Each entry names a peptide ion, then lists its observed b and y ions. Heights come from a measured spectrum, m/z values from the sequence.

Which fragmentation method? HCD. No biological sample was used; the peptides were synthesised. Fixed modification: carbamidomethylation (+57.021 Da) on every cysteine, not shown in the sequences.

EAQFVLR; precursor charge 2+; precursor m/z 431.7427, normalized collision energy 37
175.119 929 y1
201.087 40 b2
288.203 779 y2
329.146 30 b3
387.271 709 y3
534.340 999 y4
662.398 310 y5
733.436 310 y6

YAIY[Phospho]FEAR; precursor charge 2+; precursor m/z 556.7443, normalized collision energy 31
175.119 90 y1
235.108 430 b2
246.156 220 y2
348.192 30 b3
375.199 70 y3
439.694 539 y6++
475.213 120 y7++
522.267 350 y4
591.221 20 b4
765.297 999 y5
878.381 869 y6
949.418 390 y7

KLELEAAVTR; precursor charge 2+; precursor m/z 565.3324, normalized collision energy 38
175.119 365 y1
242.186 97 b2
276.167 64 y2
371.229 86 b3
375.235 64 y3
446.272 118 y4
484.313 21 b4
501.285 11 y9++
517.309 440 y5
646.352 398 y6
755.430 21 b7
759.436 526 y7
888.479 999 y8
1001.563 623 y9

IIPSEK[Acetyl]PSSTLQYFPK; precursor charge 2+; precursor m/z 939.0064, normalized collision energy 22
227.175 30 b2
244.166 40 y2
391.234 20 y3
669.359 10 y11++
710.408 70 b6
817.427 40 b14++
825.922 999 y14++
882.464 10 y15++
1167.604 130 y10
1337.710 20 y11
1650.837 20 y14

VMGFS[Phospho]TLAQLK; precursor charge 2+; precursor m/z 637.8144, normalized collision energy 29
147.113 190 y1
231.116 480 b2
260.197 210 y2
288.138 170 b3
388.255 210 y3
459.293 370 y4
494.249 50 y8++
522.760 40 y9++
572.377 200 y5
588.280 509 y10++
673.424 220 y6
840.423 360 y7
1044.513 999 y9
1175.553 140 y10

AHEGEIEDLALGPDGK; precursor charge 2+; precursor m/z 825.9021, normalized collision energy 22
204.134 200 y2
209.103 999 b2
338.146 599 b3
473.235 599 y5
524.210 200 b5
586.320 200 y6
637.294 200 b6
790.384 400 y15++
1014.510 200 y10
1178.569 200 b11
1313.658 400 y13
1442.701 599 y14

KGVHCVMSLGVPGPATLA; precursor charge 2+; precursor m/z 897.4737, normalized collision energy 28
304.187 20 y3
422.251 40 b4
472.277 100 y5
529.298 30 y6
535.268 30 b10++
582.282 30 b5
584.802 50 b11++
626.351 999 y7
633.328 10 b12++
661.839 30 b13++
681.350 40 b6
725.419 20 y8
745.884 30 b15++
782.441 20 y9
796.408 50 b16++
812.391 60 b7
852.950 40 b17++
899.423 30 b8
1012.507 80 b9
1069.528 110 b10
1168.597 949 b11
1265.649 10 b12
1322.671 40 b13

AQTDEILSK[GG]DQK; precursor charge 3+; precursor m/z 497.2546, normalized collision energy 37
147.113 270 y1
200.103 330 b2
275.171 220 y2
301.151 120 b3
360.188 30 y5++
390.198 380 y3
416.178 50 b4
545.220 100 b5
632.336 280 y4
719.368 999 y5
832.452 609 y6
945.536 150 y7
1074.579 40 y8

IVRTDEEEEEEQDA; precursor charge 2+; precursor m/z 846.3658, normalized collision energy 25
205.082 330 y2
213.160 100 b2
333.140 470 y3
369.261 170 b3
462.183 210 y4
486.735 50 b8++
551.257 200 b9++
585.336 120 b5
591.226 80 y5
615.778 609 b10++
680.299 559 b11++
714.378 220 b6
720.268 60 y6
744.328 320 b12++
801.842 699 b13++
843.421 420 b7
849.311 50 y7
972.463 649 b8
1101.506 999 b9
1230.548 929 b10
1359.591 739 b11

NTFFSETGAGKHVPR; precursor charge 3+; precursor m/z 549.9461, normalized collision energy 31
175.119 80 y1
186.124 20 y3++
216.098 250 b2
254.653 40 y4++
272.172 250 y2
347.211 10 y6++
363.166 70 b3
371.240 90 y3
382.730 20 y7++
411.241 70 y8++
461.764 210 y9++
508.299 170 y4
526.286 140 y10++
569.802 729 y11++
636.394 20 y5
643.336 999 y12++
716.870 579 y13++
764.453 40 y7
767.394 40 y14++
821.474 110 y8
922.522 90 y9
1051.564 30 y10
1138.596 60 y11

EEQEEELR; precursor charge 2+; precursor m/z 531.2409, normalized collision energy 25
175.119 340 y1
259.092 290 b2
273.648 10 y4++
288.203 460 y2
387.151 90 b3
402.198 410 y6++
417.246 599 y3
466.720 30 y7++
516.194 30 b4
546.288 889 y4
675.331 999 y5
774.279 10 b6
803.389 549 y6
932.432 20 y7

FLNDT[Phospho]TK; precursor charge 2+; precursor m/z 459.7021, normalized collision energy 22
147.113 30 y1
248.160 50 y2
261.160 360 b2
375.203 30 b3
386.168 20 y6++
429.174 20 y3
490.230 20 b4
544.201 60 y4
658.244 999 y5
771.328 240 y6

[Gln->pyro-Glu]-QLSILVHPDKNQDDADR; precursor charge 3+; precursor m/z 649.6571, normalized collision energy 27
175.119 130 y1
225.123 30 b2
312.155 80 b3
360.151 20 y6++
361.183 120 y3
417.173 40 y7++
425.239 410 b4
476.210 120 y4
481.220 70 y8++
538.324 360 b5
538.734 20 y9++
587.260 919 y10++
591.237 160 y5
614.838 30 b11++
637.392 100 b6
655.790 999 y11++
678.867 40 b12++
705.324 490 y12++
719.295 90 y6
736.381 50 b13++
761.866 779 y13++
774.451 160 b7
793.894 40 b14++
818.408 70 y14++
833.338 70 y7
861.924 120 y15++
886.926 50 b16++
961.433 30 y8
986.531 20 b9
1076.460 30 y9
1114.625 30 b10
1173.513 150 y10